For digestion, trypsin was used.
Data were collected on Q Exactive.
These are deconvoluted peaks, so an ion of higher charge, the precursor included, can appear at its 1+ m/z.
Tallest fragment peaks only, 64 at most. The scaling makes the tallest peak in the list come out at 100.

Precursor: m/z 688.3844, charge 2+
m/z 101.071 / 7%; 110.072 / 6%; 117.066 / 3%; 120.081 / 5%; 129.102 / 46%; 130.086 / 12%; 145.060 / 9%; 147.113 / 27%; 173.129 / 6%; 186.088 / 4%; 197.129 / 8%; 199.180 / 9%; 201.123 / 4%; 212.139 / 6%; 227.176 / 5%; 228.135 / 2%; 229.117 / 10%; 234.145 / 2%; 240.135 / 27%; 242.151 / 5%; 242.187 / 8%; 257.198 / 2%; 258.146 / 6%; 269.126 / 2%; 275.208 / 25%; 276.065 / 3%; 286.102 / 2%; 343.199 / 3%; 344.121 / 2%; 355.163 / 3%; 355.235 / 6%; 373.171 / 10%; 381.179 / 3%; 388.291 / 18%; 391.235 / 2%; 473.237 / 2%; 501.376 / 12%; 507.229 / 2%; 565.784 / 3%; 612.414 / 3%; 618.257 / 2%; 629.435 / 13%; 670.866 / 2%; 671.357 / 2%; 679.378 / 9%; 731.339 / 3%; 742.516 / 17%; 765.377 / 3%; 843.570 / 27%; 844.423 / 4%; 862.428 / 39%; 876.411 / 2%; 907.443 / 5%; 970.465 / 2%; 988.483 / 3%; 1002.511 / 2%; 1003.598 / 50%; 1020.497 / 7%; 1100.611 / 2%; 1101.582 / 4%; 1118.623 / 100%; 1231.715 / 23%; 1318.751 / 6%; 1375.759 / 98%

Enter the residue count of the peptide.
The peptide is 12 residues long.

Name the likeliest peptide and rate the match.
GSIDC[Carbamidomethyl]TIQILKK (99%)

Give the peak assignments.
  147.11 y1
  275.21 y2
  388.29 y3
  501.38 y4
  629.44 y5
  742.52 y6
  843.57 y7
  1003.60 y8
  1118.62 y9
  1231.72 y10
  1318.75 y11
  145.06 b2
  258.15 b3
  373.17 b4
  988.48 b9
  129.10 y1-H2O
  130.09 y1-NH3
  257.20 y2-H2O
  612.41 y5-NH3
  1100.61 y9-H2O
  240.14 b3-H2O
  355.16 b4-H2O
  970.47 b9-H2O
  117.07 a2
  679.38 prec-H2O(2+)
  1375.76 prec
  173.13 int. SI-CO
  199.18 int. IL-CO
  201.12 int. SI
  227.18 int. IL
  229.12 int. ID
  242.15 int. IQ
  242.19 int. LK
  276.07 int. DC[Carbamidomethyl]
  343.20 int. TIQ
  355.24 int. IQI
  101.07 imm Q